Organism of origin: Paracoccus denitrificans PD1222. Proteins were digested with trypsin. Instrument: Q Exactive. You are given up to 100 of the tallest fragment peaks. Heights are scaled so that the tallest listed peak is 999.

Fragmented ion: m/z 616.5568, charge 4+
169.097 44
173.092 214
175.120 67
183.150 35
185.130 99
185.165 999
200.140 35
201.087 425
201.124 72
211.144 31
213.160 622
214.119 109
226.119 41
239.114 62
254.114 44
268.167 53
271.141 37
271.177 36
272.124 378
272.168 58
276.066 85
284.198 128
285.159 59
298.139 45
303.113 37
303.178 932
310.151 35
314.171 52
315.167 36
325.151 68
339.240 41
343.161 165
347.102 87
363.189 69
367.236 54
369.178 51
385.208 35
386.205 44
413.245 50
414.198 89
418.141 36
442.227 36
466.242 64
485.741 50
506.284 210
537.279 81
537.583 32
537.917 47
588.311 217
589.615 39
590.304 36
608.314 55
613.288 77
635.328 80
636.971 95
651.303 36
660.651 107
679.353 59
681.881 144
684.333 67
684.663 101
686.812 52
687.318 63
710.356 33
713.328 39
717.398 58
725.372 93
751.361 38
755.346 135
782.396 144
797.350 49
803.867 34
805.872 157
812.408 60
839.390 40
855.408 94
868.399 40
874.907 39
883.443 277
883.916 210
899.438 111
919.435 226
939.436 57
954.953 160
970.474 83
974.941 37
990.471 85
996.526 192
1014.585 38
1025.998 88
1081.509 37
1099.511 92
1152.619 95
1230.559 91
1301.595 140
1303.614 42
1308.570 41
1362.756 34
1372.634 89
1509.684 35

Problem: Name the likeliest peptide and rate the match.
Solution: VLAEAAAAGVTHAAMEASSHGLDQR, firm

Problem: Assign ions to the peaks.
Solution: 185.165 [a2], 303.178 [y2], 213.160 [b2], 201.087 [int. AE], 272.124 [int. AEA], 919.435 [y18^2], 588.311 [y5], 173.092 [int. AE-CO], 883.916 [y17^2], 343.161 [int. AEAA], 954.953 [y19^2], 805.872 [y15^2], 1301.595 [y12], 755.346 [y14^2], 284.198 [b3], 899.438 [y8], 214.119 [int. AAA], 660.651 [y20^3], 684.663 [y21^3 iso1], 185.130 [int. LA], 636.971 [y19^3], 855.408 [y16^2], 725.372 [y6], 1099.511 [y10], 1230.559 [y11], 1372.634 [y13], 414.198 [int. GLDQ], 1025.998 [y21^2], 990.471 [y20^2], 970.474 [y9], 613.288 [y18^3], 201.124 [int. VT], 363.189 [y6^2], 175.120 [y1], 684.333 [y21^3], 687.318 [y13^2 iso1], 239.114 [int. TH], 812.408 [y7], 314.171 [int. LAE], 686.812 [y13^2], 413.245 [b4], 485.741 [y9^2], 797.350 [y15-NH3^2], 537.917 [y15^3 iso1], 254.114 [int. AEA-H2O], 589.615 [y17^3], 874.907 [y17-H2O^2], 1081.509 [y10-H2O], 271.141 [int. AAAG], 651.303 [y12^2], 385.208 [int. LAEA], 1509.684 [y14], 310.151 [int. THA], 537.583 [y15^3]

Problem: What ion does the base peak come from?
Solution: The annotation at m/z 185.165 is a2, which stands for the first 2 residues (VL), charge 1+, minus CO.

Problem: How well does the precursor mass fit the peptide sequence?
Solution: The calculated m/z comes out at 616.5566, for an error of +0.4 ppm.

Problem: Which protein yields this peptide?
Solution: UDP-N-acetylmuramoyl-L-alanyl-D-glutamate--2,6-diaminopimelate ligase (murE, A1AZK4), residues 161 to 185.

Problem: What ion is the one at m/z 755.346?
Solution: What appears at m/z 755.346 is y14^2, namely the last 14 residues (HAAMEASSHGLDQR), charge 2+.